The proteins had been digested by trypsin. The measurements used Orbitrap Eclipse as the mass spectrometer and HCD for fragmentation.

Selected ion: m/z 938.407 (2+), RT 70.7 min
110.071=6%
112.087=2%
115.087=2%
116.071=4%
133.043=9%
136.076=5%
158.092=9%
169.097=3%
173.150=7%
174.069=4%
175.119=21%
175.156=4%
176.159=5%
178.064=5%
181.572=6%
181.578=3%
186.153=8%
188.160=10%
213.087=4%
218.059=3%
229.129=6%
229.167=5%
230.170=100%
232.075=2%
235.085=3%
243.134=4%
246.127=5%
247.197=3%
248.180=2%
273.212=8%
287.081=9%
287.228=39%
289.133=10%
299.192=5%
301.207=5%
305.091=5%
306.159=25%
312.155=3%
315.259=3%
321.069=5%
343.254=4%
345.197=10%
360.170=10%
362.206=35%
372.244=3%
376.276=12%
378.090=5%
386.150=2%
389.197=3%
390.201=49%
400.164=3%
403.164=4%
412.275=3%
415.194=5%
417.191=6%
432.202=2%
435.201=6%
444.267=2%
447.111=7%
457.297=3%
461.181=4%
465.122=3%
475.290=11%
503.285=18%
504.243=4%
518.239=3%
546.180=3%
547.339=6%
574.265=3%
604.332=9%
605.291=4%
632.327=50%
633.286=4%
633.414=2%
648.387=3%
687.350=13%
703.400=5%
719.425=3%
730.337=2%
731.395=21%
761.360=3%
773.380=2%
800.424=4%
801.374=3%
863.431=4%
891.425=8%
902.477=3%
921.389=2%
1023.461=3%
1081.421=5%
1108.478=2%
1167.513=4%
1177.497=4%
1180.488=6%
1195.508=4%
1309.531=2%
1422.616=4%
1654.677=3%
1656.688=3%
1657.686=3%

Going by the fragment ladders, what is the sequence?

Charge 2+ and m/z 938.407 put the neutral mass of the precursor at 1874.799 Da.

From the C-terminus, the y series, with water plus one proton (19.018) as its origin:
y1 175.119: +156.101 = R
y2 306.159: +131.040 = M
y3 435.201: +129.042 = E
MH+ - last y ion: 1440.61 = a gap of unknown composition

b series read N-terminus first; origin at a proton (1.007):
b1 390.201: +389.194 = C(+57.02) with the terminal +229.16
b2 503.285: +113.084 = L/I
b3 632.327: +129.042 = E
b4 731.395: +99.068 = V
b5 891.425: +160.030 = C(+57.02)
b7 1108.478: +217.053 = a gap consistent with C(+57.02) + G
b8 1195.508: +87.030 = S

b 1195.508 plus y 435.201 differs from the neutral mass plus two protons by 246.11 = a gap consistent with M(+15.99) + V

Putting the steps together: [TMT6plex]-C[Carbamidomethyl]LEVC[Carbamidomethyl][217.053]S[246.11]EMR. This is not a full sequence. Each L may be isoleucine.

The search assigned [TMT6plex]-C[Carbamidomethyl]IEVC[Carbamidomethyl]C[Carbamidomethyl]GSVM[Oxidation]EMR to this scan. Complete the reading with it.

217.053 = C[Carbamidomethyl]G (calculated 217.052)
246.11 = VM[Oxidation] (calculated 246.104)
The whole peptide comes to 1874.802 Da, against 1874.799 measured.

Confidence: high, 99%
Marked peaks:
175.12,y1+
306.16,y2+
435.20,y3+
390.20,b1+
503.29,b2+
632.33,b3+
731.40,b4+
891.43,b5+
1108.48,b7+
1195.51,b8+
158.09,y1-NH3+
289.13,y2-NH3+
417.19,y3-H2O+
518.24,y4-CH4SO+
761.36,y7-CH4SO+
921.39,y8-CH4SO+
1081.42,y9-CH4SO+
1180.49,y10-CH4SO+
1309.53,y11-CH4SO+
1422.62,y12-CH4SO+
1177.50,b8-H2O+
362.21,a1+
475.29,a2+
604.33,a3+
703.40,a4+
863.43,a5+
1167.51,a8+
287.08,int C[Carbamidomethyl]GS-H2O
305.09,int C[Carbamidomethyl]GS
378.09,int C[Carbamidomethyl]C[Carbamidomethyl]G
465.12,int C[Carbamidomethyl]C[Carbamidomethyl]GS
112.09,immonium R-NH3
133.04,immonium C(cam)
230.17,whole tag